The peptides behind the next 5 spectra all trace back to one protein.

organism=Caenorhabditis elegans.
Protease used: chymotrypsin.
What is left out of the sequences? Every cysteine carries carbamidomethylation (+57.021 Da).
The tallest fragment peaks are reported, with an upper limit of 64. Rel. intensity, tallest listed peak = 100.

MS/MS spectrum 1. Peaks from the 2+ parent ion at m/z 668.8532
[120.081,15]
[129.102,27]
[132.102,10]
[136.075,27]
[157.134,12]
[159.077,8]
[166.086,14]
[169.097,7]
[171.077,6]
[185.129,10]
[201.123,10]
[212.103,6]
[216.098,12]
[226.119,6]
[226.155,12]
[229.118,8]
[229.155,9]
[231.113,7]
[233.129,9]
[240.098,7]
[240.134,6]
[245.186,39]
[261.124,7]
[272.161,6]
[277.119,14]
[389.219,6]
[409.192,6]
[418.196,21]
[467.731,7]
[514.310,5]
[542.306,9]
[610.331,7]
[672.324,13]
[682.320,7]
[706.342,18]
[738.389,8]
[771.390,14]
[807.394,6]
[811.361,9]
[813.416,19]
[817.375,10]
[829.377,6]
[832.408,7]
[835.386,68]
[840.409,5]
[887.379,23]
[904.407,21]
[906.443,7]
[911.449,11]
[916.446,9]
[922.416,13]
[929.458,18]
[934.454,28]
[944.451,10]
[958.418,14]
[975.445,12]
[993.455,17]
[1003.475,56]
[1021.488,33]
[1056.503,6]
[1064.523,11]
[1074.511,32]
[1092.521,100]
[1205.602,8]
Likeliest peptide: YPKSTEEVSAIL
P(correct): 99%
Peak annotations:
[120.081,15] ?
[129.102,27] ?
[132.102,10] y1
[136.075,27] immonium Y
[157.134,12] int. AI-CO
[159.077,8] int. SA
[166.086,14] ?
[169.097,7] ?
[171.077,6] ?
[185.129,10] int. AI
[201.123,10] int. EV-CO
[212.103,6] ?
[216.098,12] ?
[226.119,6] ?
[226.155,12] int. PK
[229.118,8] int. EV
[229.155,9] ?
[231.113,7] ?
[233.129,9] a2
[240.098,7] ?
[240.134,6] ?
[245.186,39] y2
[261.124,7] b2
[272.161,6] int. SAI
[277.119,14] ?
[389.219,6] b3
[409.192,6] b7-H2O^2+
[418.196,21] b7^2+
[467.731,7] b8^2+
[514.310,5] ?
[542.306,9] ?
[610.331,7] ?
[672.324,13] int. PKSTEE
[682.320,7] ?
[706.342,18] b6
[738.389,8] ?
[771.390,14] ?
[807.394,6] a7
[811.361,9] ?
[813.416,19] ?
[817.375,10] b7-H2O
[829.377,6] ?
[832.408,7] ?
[835.386,68] b7
[840.409,5] ?
[887.379,23] ?
[904.407,21] ?
[906.443,7] ?
[911.449,11] ?
[916.446,9] b8-H2O
[922.416,13] ?
[929.458,18] ?
[934.454,28] b8
[944.451,10] ?
[958.418,14] ?
[975.445,12] ?
[993.455,17] ?
[1003.475,56] b9-H2O
[1021.488,33] b9
[1056.503,6] ?
[1064.523,11] a10
[1074.511,32] b10-H2O
[1092.521,100] b10
[1205.602,8] b11

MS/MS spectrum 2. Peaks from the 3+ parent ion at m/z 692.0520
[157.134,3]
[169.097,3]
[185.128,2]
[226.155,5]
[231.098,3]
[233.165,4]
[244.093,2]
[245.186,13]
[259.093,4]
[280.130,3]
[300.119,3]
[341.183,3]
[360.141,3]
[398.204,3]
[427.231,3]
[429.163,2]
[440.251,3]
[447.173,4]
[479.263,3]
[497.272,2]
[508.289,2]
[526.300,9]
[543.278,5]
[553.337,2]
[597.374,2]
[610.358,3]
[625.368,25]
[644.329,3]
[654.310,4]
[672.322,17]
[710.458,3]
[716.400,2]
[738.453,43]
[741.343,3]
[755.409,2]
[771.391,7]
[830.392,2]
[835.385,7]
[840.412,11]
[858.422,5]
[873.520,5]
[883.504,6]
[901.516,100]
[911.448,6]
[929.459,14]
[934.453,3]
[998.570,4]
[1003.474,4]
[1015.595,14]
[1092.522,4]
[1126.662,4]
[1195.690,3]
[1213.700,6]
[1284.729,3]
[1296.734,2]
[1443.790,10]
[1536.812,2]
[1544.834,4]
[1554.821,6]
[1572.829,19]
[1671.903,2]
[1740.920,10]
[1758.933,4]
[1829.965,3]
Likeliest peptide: KGPGSVVLYPKSTEEVSAIL
P(correct): 99%
Peak annotations:
[157.134,3] int. AI-CO
[169.097,3] b2-NH3
[185.128,2] int. AI
[226.155,5] int. PK
[231.098,3] int. TE
[233.165,4] ?
[244.093,2] ?
[245.186,13] y2
[259.093,4] int. EE
[280.130,3] ?
[300.119,3] ?
[341.183,3] int. PGSV
[360.141,3] int. TEE
[398.204,3] ?
[427.231,3] b5
[429.163,2] ?
[440.251,3] int. PGSVV
[447.173,4] int. STEE
[479.263,3] ?
[497.272,2] ?
[508.289,2] b6-H2O
[526.300,9] b6
[543.278,5] int. PKSTE
[553.337,2] int. PGSVVL
[597.374,2] a7
[610.358,3] ?
[625.368,25] b7
[644.329,3] ?
[654.310,4] ?
[672.322,17] int. PKSTEE
[710.458,3] a8
[716.400,2] ?
[738.453,43] b8
[741.343,3] ?
[755.409,2] ?
[771.391,7] ?
[830.392,2] ?
[835.385,7] ?
[840.412,11] ?
[858.422,5] ?
[873.520,5] a9
[883.504,6] b9-H2O
[901.516,100] b9
[911.448,6] ?
[929.459,14] ?
[934.453,3] ?
[998.570,4] b10
[1003.474,4] ?
[1015.595,14] ?
[1092.522,4] ?
[1126.662,4] b11
[1195.690,3] b12-H2O
[1213.700,6] b12
[1284.729,3] ?
[1296.734,2] b13-H2O
[1443.790,10] b14
[1536.812,2] ?
[1544.834,4] a15
[1554.821,6] b15-H2O
[1572.829,19] b15
[1671.903,2] b16
[1740.920,10] b17-H2O
[1758.933,4] b17
[1829.965,3] b18

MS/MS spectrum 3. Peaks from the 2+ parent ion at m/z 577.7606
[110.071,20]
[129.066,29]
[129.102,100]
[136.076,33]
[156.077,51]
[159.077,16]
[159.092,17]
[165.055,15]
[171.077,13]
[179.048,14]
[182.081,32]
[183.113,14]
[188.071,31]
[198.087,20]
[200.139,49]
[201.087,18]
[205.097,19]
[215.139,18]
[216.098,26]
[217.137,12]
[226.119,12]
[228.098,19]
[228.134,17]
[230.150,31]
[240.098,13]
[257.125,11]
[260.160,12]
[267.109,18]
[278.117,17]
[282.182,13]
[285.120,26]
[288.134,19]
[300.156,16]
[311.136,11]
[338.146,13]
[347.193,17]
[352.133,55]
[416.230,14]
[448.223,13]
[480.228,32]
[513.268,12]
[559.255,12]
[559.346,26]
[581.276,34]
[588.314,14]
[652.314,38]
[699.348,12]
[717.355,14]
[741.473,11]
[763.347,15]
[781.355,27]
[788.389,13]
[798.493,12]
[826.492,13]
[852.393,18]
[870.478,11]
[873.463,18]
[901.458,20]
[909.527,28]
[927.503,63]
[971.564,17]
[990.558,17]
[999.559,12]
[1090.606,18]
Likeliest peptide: AGSSAEATKM(+15.99)W
P(correct): 99%
Peak annotations:
[110.071,20] ?
[129.066,29] b2
[129.102,100] ?
[136.076,33] ?
[156.077,51] ?
[159.077,16] ?
[159.092,17] immonium W
[165.055,15] ?
[171.077,13] ?
[179.048,14] ?
[182.081,32] ?
[183.113,14] ?
[188.071,31] ?
[198.087,20] b3-H2O
[200.139,49] ?
[201.087,18] ?
[205.097,19] y1
[215.139,18] ?
[216.098,26] b3
[217.137,12] ?
[226.119,12] ?
[228.098,19] ?
[228.134,17] ?
[230.150,31] ?
[240.098,13] ?
[257.125,11] ?
[260.160,12] ?
[267.109,18] ?
[278.117,17] ?
[282.182,13] ?
[285.120,26] b4-H2O
[288.134,19] y2-CH4SO
[300.156,16] ?
[311.136,11] ?
[338.146,13] ?
[347.193,17] ?
[352.133,55] y2
[416.230,14] y3-CH4SO
[448.223,13] int. ATKM(+15.99)
[480.228,32] y3
[513.268,12] ?
[559.255,12] ?
[559.346,26] ?
[581.276,34] y4
[588.314,14] y5-CH4SO
[652.314,38] y5
[699.348,12] ?
[717.355,14] y6-CH4SO
[741.473,11] ?
[763.347,15] y6-H2O
[781.355,27] y6
[788.389,13] y7-CH4SO
[798.493,12] ?
[826.492,13] ?
[852.393,18] y7
[870.478,11] ?
[873.463,18] ?
[901.458,20] ?
[909.527,28] ?
[927.503,63] ?
[971.564,17] ?
[990.558,17] ?
[999.559,12] ?
[1090.606,18] ?

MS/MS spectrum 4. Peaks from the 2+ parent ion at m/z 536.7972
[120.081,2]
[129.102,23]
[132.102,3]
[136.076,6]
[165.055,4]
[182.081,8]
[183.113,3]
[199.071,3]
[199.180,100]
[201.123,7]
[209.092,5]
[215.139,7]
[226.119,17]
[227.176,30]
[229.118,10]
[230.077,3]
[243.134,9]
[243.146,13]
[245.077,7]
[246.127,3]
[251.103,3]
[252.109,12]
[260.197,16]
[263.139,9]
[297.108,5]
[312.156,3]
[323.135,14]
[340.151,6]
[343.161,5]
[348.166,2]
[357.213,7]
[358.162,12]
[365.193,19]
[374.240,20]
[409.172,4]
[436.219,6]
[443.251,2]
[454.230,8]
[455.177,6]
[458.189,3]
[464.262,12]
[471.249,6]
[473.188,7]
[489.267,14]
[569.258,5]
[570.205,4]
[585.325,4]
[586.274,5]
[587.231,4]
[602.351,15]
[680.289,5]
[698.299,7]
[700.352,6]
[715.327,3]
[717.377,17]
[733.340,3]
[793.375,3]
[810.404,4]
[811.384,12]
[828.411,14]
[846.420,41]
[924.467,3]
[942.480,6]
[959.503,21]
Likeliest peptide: ILEDLDNKL
P(correct): 99%
Peak annotations:
[120.081,2] ?
[129.102,23] ?
[132.102,3] y1
[136.076,6] ?
[165.055,4] ?
[182.081,8] ?
[183.113,3] ?
[199.071,3] ?
[199.180,100] a2
[201.123,7] int. DL-CO
[209.092,5] ?
[215.139,7] int. LE-CO
[226.119,17] ?
[227.176,30] b2
[229.118,10] int. DL
[230.077,3] int. DN
[243.134,9] int. LE
[243.146,13] int. NK
[245.077,7] int. ED
[246.127,3] ?
[251.103,3] ?
[252.109,12] ?
[260.197,16] y2
[263.139,9] ?
[297.108,5] ?
[312.156,3] ?
[323.135,14] ?
[340.151,6] int. LED-H2O
[343.161,5] int. LDN
[348.166,2] ?
[357.213,7] y3-NH3
[358.162,12] int. LED
[365.193,19] ?
[374.240,20] y3
[409.172,4] ?
[436.219,6] ?
[443.251,2] a4
[454.230,8] ?
[455.177,6] ?
[458.189,3] int. DLDN
[464.262,12] ?
[471.249,6] b4
[473.188,7] int. EDLD
[489.267,14] y4
[569.258,5] ?
[570.205,4] ?
[585.325,4] y5-NH3
[586.274,5] ?
[587.231,4] ?
[602.351,15] y5
[680.289,5] ?
[698.299,7] ?
[700.352,6] y6-NH3
[715.327,3] ?
[717.377,17] y6
[733.340,3] ?
[793.375,3] ?
[810.404,4] ?
[811.384,12] ?
[828.411,14] y7-H2O
[846.420,41] y7
[924.467,3] b8-NH3
[942.480,6] y8-NH3
[959.503,21] y8

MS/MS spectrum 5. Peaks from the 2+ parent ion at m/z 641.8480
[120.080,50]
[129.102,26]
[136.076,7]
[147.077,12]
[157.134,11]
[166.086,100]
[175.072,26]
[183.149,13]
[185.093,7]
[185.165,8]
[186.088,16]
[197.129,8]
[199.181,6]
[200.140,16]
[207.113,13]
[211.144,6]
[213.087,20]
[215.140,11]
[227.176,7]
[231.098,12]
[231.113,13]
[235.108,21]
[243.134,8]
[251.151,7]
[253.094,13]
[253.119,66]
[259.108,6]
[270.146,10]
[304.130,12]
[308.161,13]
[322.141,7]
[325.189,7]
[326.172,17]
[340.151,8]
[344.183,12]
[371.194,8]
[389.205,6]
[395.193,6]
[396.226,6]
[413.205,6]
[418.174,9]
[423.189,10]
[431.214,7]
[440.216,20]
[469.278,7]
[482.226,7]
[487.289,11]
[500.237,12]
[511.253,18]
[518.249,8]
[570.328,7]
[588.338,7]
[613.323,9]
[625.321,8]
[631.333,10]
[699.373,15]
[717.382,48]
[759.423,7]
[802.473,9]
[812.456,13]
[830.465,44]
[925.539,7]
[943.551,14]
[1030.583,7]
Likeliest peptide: AKSSLTEILSSF
P(correct): 99%
Peak annotations:
[120.080,50] immonium F
[129.102,26] ?
[136.076,7] ?
[147.077,12] int. SS-CO
[157.134,11] ?
[166.086,100] y1
[175.072,26] int. SS
[183.149,13] ?
[185.093,7] ?
[185.165,8] ?
[186.088,16] ?
[197.129,8] int. LT-H2O
[199.181,6] int. IL-CO
[200.140,16] b2
[207.113,13] ?
[211.144,6] ?
[213.087,20] int. TE-H2O
[215.140,11] int. LT
[227.176,7] int. IL
[231.098,12] int. TE
[231.113,13] ?
[235.108,21] y2-H2O
[243.134,8] int. EI
[251.151,7] ?
[253.094,13] ?
[253.119,66] y2
[259.108,6] ?
[270.146,10] b3-NH3
[304.130,12] ?
[308.161,13] ?
[322.141,7] y3-H2O
[325.189,7] ?
[326.172,17] int. LTE-H2O
[340.151,8] y3
[344.183,12] int. LTE
[371.194,8] ?
[389.205,6] int. SSLT
[395.193,6] ?
[396.226,6] ?
[413.205,6] ?
[418.174,9] ?
[423.189,10] ?
[431.214,7] int. SLTE
[440.216,20] ?
[469.278,7] b5-H2O
[482.226,7] ?
[487.289,11] b5
[500.237,12] ?
[511.253,18] ?
[518.249,8] ?
[570.328,7] b6-H2O
[588.338,7] b6
[613.323,9] ?
[625.321,8] ?
[631.333,10] ?
[699.373,15] b7-H2O
[717.382,48] b7
[759.423,7] ?
[802.473,9] a8
[812.456,13] b8-H2O
[830.465,44] b8
[925.539,7] b9-H2O
[943.551,14] b9
[1030.583,7] b10

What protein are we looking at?
D-2-hydroxyglutarate dehydrogenase, mitochondrial (dhgd-1, G5EE46).

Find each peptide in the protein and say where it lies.
KGPGSVVLYPKSTEEVSAIL (64-83), YPKSTEEVSAIL (72-83), ILEDLDNKL (140-148), AKSSLTEILSSF (268-279), AGSSAEATKMW (343-353).

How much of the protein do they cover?
52 of its 487 residues (11%).